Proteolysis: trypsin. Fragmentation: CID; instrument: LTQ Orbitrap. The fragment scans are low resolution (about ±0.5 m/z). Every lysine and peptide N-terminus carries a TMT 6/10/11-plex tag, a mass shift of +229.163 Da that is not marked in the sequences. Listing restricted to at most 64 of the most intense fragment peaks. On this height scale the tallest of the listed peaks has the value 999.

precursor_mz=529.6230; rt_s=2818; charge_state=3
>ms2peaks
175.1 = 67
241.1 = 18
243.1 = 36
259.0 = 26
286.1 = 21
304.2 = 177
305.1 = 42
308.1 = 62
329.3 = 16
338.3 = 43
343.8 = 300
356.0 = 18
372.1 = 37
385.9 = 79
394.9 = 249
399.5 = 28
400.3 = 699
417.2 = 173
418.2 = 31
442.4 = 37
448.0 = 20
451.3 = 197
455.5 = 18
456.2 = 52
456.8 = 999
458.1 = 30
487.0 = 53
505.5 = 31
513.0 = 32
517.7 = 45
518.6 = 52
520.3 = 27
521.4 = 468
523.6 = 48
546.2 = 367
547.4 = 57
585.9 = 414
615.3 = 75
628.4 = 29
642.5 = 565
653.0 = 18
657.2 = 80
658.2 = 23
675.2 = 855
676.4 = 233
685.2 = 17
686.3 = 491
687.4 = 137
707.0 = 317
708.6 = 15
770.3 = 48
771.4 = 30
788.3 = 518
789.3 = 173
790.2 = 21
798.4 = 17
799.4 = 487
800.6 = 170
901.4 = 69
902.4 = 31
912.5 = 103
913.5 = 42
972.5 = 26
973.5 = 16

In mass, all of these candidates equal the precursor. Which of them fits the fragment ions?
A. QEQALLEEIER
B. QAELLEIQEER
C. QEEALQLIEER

A fits best. Matches (b and y ions) = 16 for A, 4 for B and 7 for C.

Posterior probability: 0.99
Fragment matches: 175.1: y1, 304.2: y2, 417.2: y3, 546.2: y4, 675.2: y5, 338.3: y5++, 788.3: y6, 394.9: y6++, 901.4: y7, 451.3: y7++, 972.5: y8, 487.0: y8++, 686.3: b4, 343.8: b4++, 799.4: b5, 400.3: b5++, 912.5: b6, 456.8: b6++, 521.4: b7++, 585.9: b8++, 642.5: b9++, 707.0: b10++, 286.1: y2-H2O, 770.3: y6-H2O, 418.2: y3 isotope, 547.4: y4 isotope, 676.4: y5 isotope, 687.4: b4 isotope, 789.3: y6 isotope, 800.6: b5 isotope, 902.4: y7 isotope, 913.5: b6 isotope, 973.5: y8 isotope